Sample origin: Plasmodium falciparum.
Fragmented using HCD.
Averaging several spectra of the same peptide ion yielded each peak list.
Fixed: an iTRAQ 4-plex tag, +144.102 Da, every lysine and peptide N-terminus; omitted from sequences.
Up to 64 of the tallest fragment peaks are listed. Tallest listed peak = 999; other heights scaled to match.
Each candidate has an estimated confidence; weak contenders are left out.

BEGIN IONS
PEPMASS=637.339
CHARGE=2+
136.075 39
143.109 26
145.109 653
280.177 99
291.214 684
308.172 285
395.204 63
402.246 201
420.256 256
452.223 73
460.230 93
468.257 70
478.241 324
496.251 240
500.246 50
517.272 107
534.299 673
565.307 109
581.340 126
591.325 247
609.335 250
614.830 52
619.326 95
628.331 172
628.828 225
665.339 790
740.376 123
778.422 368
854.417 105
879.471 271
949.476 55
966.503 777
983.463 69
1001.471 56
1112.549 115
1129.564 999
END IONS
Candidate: YSTLMNEK
Probability correct: 0.99
Other possibilities: none
Explained intensity: 81%
Assignments:
immonium Y	136.075
cleaved tag	145.109
a1	280.177
y1	291.214
b1	308.172
b2	395.204
y2-18	402.246
y2	420.256
a3	468.257
b3-18	478.241
b3	496.251
y3-17	517.272
y3	534.299
a4	581.340
b4-18	591.325
b4	609.335
parent-18^2	628.331
parent-17^2	628.828
y4	665.339
b5	740.376
y5	778.422
b6	854.417
y6	879.471
y7-17	949.476
y7	966.503
b7	983.463